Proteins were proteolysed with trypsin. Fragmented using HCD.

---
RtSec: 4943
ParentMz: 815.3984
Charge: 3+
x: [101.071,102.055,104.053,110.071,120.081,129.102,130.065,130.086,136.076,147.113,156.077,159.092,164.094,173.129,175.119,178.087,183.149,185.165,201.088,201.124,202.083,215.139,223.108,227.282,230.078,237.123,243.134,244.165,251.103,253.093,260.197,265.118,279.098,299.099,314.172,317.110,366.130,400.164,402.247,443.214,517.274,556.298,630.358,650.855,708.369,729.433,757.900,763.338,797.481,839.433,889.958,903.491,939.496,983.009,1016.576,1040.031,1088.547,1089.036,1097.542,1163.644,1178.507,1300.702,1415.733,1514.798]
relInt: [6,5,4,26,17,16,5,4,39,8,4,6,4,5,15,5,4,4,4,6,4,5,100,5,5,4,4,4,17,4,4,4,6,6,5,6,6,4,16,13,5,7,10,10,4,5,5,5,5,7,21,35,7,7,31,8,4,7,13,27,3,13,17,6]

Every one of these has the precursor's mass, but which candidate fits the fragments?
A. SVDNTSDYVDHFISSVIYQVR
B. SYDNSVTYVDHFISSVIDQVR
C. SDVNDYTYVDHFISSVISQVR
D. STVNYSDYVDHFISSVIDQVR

The peptide is SYDNSVTYVDHFISSVIDQVR (B).

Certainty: secure, 99%
Assigned peaks: 101.071 -> immonium Q; 110.071 -> immonium H; 120.081 -> immonium F; 136.076 -> immonium Y; 173.129 -> internal-VT-CO; 175.119 -> y1; 201.124 -> internal-VT; 202.083 -> internal-NS; 223.108 -> a2; 230.078 -> internal-DN; 237.123 -> internal-TY-CO; 251.103 -> b2; 253.093 -> internal-DH; 265.118 -> internal-TY; 279.098 -> internal-YD; 299.099 -> internal-DNS-H2O; 317.110 -> internal-DNS; 366.130 -> b3; 400.164 -> internal-DHF; 402.247 -> y3; 517.274 -> y4; 630.358 -> y5; 650.855 -> y11(2+); 708.369 -> y12(2+); 729.433 -> y6; 757.900 -> y13(2+); 839.433 -> y14(2+); 889.958 -> y15(2+); 903.491 -> y8; 939.496 -> y16(2+); 983.009 -> y17(2+); 1016.576 -> y9; 1040.031 -> y18(2+); 1088.547 -> y19-H2O(2+); 1089.036 -> y19-NH3(2+); 1097.542 -> y19(2+); 1163.644 -> y10; 1300.702 -> y11; 1415.733 -> y12; 1514.798 -> y13